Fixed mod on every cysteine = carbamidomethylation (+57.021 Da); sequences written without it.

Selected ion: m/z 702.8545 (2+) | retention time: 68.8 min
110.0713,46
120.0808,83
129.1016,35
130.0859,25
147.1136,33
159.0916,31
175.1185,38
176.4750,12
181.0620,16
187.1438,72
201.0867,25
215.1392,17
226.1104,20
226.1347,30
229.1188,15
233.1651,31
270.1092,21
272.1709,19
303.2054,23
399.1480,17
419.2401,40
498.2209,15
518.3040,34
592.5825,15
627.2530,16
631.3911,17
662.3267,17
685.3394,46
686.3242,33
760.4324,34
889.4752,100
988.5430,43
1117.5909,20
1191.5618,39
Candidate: ESAEVEEIVFPR
Assignment confidence: very strong, 99%
Modified residues: none; Formula: C62H97N15O22; Monoisotopic mass: 1403.6933 Da; Precursor mass error: +0.8 ppm; Explained intensity: 48%; Organism: Homo sapiens; Observed mass: 1403.694 Da; Order not fixed by the main ion series: E1-A3
Peak identities:
* 889.4752 = y7+
* 120.0808 = Imm-F
* 988.5430 = y8+
* 419.2401 = y3+
* 175.1185 = y1+
* 518.3040 = y4+
* 760.4324 = y6+
* 201.0867 = internal-AE
* 270.1092 = b3-H2O+
* 1117.5909 = y9+
* 272.1709 = y2+
* 399.1480 = b4-H2O+
* 631.3911 = y5+
* 498.2209 = b5-H2O+
* 229.1188 = internal-EV

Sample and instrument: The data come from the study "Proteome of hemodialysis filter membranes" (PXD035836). Species of origin: Homo sapiens. Sample details: material: hemodialysis membrane eluate; clinical group: end stage renal disease; treatment: hemodialysis; extract: chaotropic buffer elution; time: day 9; method: Orbitrap Exploris 480 with FAIMS. Protein digestion was performed with trypsin. The technique used to fragment the peptides was HCD.